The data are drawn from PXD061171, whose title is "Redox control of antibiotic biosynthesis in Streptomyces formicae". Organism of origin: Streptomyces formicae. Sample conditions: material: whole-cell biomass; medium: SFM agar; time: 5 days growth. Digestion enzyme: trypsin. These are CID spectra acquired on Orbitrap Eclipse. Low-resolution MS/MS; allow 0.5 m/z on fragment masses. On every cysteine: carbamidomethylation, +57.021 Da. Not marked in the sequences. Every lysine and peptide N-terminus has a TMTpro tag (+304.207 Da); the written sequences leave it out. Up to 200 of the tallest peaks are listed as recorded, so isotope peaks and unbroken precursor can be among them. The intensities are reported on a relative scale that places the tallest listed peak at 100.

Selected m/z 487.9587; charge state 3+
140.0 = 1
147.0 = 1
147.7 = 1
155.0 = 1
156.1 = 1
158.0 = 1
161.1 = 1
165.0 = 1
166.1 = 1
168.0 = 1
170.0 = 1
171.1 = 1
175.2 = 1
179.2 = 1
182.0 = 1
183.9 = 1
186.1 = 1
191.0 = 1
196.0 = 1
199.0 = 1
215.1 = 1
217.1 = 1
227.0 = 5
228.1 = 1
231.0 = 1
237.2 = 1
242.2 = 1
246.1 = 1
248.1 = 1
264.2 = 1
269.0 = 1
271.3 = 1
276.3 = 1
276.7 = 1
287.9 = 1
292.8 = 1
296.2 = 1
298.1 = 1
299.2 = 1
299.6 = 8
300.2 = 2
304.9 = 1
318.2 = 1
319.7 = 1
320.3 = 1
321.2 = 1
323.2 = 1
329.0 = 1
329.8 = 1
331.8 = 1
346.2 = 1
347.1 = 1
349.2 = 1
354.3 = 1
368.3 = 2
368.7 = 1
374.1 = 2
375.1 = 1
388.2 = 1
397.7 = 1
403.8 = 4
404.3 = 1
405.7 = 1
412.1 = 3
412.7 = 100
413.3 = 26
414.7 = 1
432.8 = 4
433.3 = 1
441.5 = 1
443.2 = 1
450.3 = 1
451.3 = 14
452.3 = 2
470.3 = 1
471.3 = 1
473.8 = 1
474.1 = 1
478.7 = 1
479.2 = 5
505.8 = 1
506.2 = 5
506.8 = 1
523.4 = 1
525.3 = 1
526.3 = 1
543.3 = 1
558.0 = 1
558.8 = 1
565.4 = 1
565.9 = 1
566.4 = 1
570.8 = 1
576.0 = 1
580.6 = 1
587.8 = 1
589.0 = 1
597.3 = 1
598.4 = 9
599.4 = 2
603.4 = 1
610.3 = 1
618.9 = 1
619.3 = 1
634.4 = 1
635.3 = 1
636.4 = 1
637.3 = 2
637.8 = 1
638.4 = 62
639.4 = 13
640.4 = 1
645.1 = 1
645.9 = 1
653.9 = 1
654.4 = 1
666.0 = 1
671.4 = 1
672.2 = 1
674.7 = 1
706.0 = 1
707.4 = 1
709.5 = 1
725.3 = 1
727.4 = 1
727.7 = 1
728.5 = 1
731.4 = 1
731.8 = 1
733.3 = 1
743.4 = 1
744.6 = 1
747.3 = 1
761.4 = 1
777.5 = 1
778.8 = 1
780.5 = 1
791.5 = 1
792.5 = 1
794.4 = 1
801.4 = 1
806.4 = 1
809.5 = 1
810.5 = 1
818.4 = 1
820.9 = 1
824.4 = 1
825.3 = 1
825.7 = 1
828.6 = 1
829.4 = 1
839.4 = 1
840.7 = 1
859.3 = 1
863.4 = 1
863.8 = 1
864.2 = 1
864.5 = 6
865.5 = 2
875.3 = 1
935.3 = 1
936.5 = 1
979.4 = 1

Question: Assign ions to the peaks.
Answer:
* 299.6 = y2 2+
* 368.3 = b4 2+
* 403.8 = y4-H2O 2+
* 412.7 = y4 2+
* 432.8 = b5 2+
* 451.3 = y1
* 452.3 = y1 isotope
* 506.2 = b6 2+
* 598.4 = y2
* 599.4 = y2 isotope
* 638.4 = b3
* 639.4 = b3 isotope
* 864.5 = b5
* 865.5 = b5 isotope

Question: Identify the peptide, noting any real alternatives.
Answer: YGIPEFK (prob. 99%)

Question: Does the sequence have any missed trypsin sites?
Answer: None were missed.

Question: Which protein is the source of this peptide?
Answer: Glutamate synthase subunit beta (J4032_26290, A0ABY3WS64), residues 185 to 191 (not unique: other genes encoding it, 1).

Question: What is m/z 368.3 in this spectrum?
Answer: m/z 368.3 is labelled b4 2+, which refers to the first 4 residues (YGIP), charge 2+.

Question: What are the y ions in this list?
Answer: y1, y2 and y4.